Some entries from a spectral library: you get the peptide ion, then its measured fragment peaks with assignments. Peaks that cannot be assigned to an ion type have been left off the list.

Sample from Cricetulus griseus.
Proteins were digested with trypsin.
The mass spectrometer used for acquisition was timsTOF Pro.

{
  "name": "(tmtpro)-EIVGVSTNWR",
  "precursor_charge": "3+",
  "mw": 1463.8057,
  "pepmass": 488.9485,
  "mzs": [159.092,344.170,373.181,406.264,434.256,458.214,475.237,519.343,547.339,576.282,645.306,646.405,663.317,703.430,762.386,802.382,819.411],
  "intensities": [91,5,4,28,100,7,8,23,51,4,5,4,28,16,4,3,24],
  "annotation": ["immonium W","y_2-NH3","y_6-NH3++","a_1","b_1","y_3-NH3","y_3","a_2","b_2","y_4","y_5-H2O","b_3","y_5","b_4","y_6","y_7-NH3","y_7"]
}
Assignment confidence: good, 90%

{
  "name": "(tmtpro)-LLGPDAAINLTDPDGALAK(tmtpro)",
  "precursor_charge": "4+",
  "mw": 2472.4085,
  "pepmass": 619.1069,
  "mzs": [270.109,341.142,383.189,418.297,451.320,503.386,522.355,531.381,588.403,635.438,763.496,800.479,871.519,914.559,942.556,975.572],
  "intensities": [18,4,5,45,53,5,100,62,83,39,11,92,53,11,81,9],
  "annotation": ["internal-GPD","internal-GPDA","internal-LGPD","b_1","y_1","a_2","y_2","b_2","b_3","y_3","y_5","b_5","b_6","a_7","b_7","y_7"]
}
Assignment confidence: firm, 99%

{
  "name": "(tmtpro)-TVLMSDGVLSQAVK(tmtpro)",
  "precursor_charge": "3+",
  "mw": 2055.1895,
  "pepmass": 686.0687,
  "mzs": [406.265,451.320,505.327,550.389,590.410,618.416,621.424,721.460,732.460,749.455,836.512,951.518,1008.537,1107.603,1220.677],
  "intensities": [12,47,37,43,6,100,57,6,10,53,32,21,58,22,4],
  "annotation": ["b_1","y_1","b_2","y_2","a_3","b_3","y_3","a_4","y_4-NH3","b_4","y_5","b_6","b_7","b_8","b_9"]
}
Assignment confidence: firm, 99%